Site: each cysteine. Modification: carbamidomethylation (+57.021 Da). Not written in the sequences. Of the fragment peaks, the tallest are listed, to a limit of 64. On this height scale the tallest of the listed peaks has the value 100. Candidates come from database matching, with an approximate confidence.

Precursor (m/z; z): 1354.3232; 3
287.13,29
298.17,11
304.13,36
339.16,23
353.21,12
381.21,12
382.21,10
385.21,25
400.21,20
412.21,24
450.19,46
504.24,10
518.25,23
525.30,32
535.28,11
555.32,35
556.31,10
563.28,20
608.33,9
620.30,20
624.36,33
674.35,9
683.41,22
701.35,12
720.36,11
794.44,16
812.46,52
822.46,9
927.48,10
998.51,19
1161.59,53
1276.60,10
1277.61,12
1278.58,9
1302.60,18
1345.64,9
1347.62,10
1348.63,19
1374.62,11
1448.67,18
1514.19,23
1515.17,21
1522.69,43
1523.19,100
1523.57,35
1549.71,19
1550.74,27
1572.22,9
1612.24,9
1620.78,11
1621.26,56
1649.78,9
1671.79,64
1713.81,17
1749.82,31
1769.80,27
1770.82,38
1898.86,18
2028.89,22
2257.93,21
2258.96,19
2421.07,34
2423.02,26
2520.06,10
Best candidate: YSAQLGVTPVPSLN(+0.98)LVYTEEEGYTTADYADEKGLHTK (medium, 65%) / another sequence or form (very low, 35%)
Explained peaks:
385.21,y3
555.32,y5
683.41,y6
812.46,y7
927.48,y8
998.51,y9
1161.59,y10
1276.60,y11
1347.62,y12
1448.67,y13
1549.71,y14
1769.80,y16
1898.86,y17
2421.07,y21
1374.62,y24++
1523.19,y27++
1621.26,y29++
1671.79,y30++
1749.82,y32++
450.19,b4
563.28,b5
620.30,b6
794.44,y7-H2O
1514.19,y27-H2O++
1612.24,y29-H2O++
304.13,b3-H2O
701.35,b7-H2O
535.28,a5
1348.63,p-NH3+++
287.13,internal SAQ
298.17,internal VTP
381.21,internal PVPS
400.21,internal SAQL
1277.61,y11 isotope

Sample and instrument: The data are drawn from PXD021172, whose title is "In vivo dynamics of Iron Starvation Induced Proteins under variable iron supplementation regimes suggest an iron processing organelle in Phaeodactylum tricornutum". Origin (species): Phaeodactylum tricornutum. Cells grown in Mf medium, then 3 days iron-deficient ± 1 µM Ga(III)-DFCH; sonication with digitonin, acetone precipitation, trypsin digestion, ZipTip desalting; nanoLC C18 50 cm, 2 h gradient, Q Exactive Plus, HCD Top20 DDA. Sample conditions: material: cells. Digestion enzyme: trypsin. MS/MS acquired on Q Exactive Plus.